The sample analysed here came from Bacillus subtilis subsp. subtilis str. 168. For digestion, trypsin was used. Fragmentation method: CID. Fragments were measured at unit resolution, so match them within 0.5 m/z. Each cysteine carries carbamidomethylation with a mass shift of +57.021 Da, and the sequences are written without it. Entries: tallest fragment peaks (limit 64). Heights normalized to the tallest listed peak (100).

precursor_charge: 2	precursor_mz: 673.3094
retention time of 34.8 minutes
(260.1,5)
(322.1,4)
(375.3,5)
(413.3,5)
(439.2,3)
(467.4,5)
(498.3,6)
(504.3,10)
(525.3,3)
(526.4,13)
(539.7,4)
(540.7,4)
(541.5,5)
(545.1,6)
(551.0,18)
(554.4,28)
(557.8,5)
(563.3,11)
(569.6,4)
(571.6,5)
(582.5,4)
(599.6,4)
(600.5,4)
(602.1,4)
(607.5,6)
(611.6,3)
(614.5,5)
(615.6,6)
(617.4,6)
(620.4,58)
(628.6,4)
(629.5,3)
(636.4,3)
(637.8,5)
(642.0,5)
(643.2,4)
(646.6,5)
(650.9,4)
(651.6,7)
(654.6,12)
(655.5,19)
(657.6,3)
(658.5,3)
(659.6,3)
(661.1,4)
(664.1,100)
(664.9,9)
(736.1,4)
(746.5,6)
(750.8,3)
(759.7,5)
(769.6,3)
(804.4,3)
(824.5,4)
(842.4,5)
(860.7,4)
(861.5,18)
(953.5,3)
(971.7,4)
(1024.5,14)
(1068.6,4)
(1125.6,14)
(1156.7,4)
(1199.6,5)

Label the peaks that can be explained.
y2 (260.1), y3 (375.3), y4 (504.3), y5 (617.4), y6 (746.5), y7 (861.5), y8 (1024.5), y9 (1125.6), y9++ (563.3), b3 (322.1), b7 (842.4), b10 (1199.6), y9-H2O++ (554.4), b4-H2O (467.4), b7-H2O (824.5), p-H2O++ (664.1)

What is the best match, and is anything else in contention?
  GYTYDEIEDLK [confident]

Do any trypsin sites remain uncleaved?
None.

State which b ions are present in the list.
b3, b7 and b10.

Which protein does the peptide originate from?
Serine-protein kinase RsbW (rsbW, P17904), residues 34 to 44.

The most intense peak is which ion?
You are looking at p-H2O++ at m/z 664.1, which corresponds to the whole peptide after loss of water.